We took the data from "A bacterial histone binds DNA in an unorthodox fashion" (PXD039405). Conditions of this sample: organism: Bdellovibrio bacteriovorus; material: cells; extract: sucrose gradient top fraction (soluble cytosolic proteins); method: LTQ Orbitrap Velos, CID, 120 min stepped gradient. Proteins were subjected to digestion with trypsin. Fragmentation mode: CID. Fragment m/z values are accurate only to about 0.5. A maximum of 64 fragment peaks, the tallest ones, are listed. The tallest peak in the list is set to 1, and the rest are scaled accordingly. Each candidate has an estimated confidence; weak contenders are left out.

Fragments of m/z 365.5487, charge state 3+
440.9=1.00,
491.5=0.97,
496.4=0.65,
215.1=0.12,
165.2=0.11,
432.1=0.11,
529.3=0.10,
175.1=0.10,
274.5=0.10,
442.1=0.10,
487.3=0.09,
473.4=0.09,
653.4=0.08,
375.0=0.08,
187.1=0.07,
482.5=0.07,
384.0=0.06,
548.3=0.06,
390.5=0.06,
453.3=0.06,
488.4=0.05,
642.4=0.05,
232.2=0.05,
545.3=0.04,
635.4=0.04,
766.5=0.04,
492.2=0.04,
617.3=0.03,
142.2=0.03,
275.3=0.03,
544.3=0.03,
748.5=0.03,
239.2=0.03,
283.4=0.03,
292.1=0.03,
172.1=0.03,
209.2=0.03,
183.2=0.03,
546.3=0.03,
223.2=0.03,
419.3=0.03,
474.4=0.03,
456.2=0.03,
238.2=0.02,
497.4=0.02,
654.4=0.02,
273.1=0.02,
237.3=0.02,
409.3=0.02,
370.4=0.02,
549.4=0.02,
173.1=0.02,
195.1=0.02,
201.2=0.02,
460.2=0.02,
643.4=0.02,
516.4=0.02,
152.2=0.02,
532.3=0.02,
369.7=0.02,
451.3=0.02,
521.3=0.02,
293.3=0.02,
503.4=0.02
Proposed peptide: LTTHLSLPGR
Assignment confidence: secure
Could also be: none close
Elemental formula: C48H83N15O14 | Calculated monoisotopic mass: 1093.6244 Da | Precursor error: -0.1 ppm | Explained intensity: 60% | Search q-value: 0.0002
Peak annotations:
y1: 175.1
y2: 232.2
y3++: 165.2
y5: 529.3
y6: 642.4
y8++: 440.9
y9++: 491.5
b2: 215.1
b4: 453.3
b6: 653.4
b7: 766.5
b5-H2O: 548.3
b5-H2O++: 274.5
b6-H2O: 635.4
b7-H2O: 748.5
a2: 187.1
b8++ or y8-H2O++: 432.1
b5-H2O isotope: 549.4
y6 isotope: 643.4
b6 isotope: 654.4